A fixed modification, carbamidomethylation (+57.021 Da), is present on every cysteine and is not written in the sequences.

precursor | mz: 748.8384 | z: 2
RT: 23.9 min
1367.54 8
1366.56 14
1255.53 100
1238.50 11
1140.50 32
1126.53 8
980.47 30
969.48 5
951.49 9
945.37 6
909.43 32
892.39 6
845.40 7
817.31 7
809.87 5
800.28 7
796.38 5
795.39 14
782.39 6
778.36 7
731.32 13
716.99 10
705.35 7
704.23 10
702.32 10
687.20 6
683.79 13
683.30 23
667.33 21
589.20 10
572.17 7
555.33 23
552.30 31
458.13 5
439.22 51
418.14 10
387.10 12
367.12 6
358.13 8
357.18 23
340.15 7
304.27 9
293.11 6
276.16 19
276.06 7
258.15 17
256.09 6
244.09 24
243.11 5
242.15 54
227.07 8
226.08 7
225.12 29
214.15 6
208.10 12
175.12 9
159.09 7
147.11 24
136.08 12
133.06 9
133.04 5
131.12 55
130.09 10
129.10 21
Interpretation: LQDCANQDIYEK
Est. probability: 99%
Modified residues: only the fixed ones; Precursor error: +0.6 ppm; Share of listed intensity explained: 64%; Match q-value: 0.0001; Protein match: Importin subunit alpha (TGGT1_252290, A0A125YIC7); Position in protein: 485-496; Observed mass: 1495.662 Da
Labelled peaks: y10 = 1255.53; b2 = 242.15; y3 = 439.22; y9 = 1140.50; y7 = 909.43; y4 = 552.30; y8 = 980.47; b2-NH3 = 225.12; y1 = 147.11; int QD = 244.09; b3 = 357.18; y1-H2O = 129.10; y5 = 667.33; y2 = 276.16; y2-H2O = 258.15; y6 = 795.39; y11-NH3 = 1366.56; immonium Y = 136.08; y10-NH3 = 1238.50; y1-NH3 = 130.09; int NQD = 358.13; int DC = 276.06; y6-NH3 = 778.36; b3-NH3 = 340.15; int YE = 293.11; a2 = 214.15; b8 = 945.37; immonium C(cam) = 133.04; int NQ = 243.11

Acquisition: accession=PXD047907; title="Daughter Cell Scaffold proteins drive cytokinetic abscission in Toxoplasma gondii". Taxonomy: Toxoplasma gondii GT1. The study characterises Daughter Cell Scaffold proteins (DCS1, DCS2, PP2A-B2/DCS3) needed for cytokinetic abscission in Toxoplasma gondii tachyzoites. HA-tagged auxin-degradable strains and the parental Tir1 strain were used in anti-HA co-immunoprecipitations, with input and bound fractions analysed by mass spectrometry to find interacting partners. Tachyzoite lysates immunoprecipitated with anti-HA (Protein A beads); inputs urea/trypsin digested, IPs digested with iST kit (Trypsin/LysC); nanoLC C18 90 min gradient on Q Exactive HF, DDA top20 HCD. Conditions of this sample: material: tachyzoites. Proteolysis: trypsin.